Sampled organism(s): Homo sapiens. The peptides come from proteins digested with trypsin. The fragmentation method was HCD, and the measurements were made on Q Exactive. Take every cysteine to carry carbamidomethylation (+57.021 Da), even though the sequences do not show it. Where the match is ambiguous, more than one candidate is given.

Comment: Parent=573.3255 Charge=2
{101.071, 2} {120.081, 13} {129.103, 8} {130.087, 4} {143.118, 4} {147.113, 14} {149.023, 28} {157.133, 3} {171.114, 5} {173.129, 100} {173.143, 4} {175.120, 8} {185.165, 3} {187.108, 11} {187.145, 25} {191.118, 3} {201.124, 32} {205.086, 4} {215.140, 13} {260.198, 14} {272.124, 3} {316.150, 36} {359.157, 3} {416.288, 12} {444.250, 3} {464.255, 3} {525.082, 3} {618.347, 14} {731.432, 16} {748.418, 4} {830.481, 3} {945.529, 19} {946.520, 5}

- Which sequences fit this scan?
  SLDVLSDGVLK (confidence 99%)

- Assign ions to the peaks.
  147.113 -> y1 | 260.198 -> y2 | 416.288 -> y4 | 618.347 -> y6 | 731.432 -> y7 | 945.529 -> y9 | 201.124 -> b2 | 316.150 -> b3 | 129.103 -> y1-H2O | 130.087 -> y1-NH3 | 173.129 -> a2 | 272.124 -> int. DGV | 359.157 -> int. SDGV

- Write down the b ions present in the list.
  b2 and b3.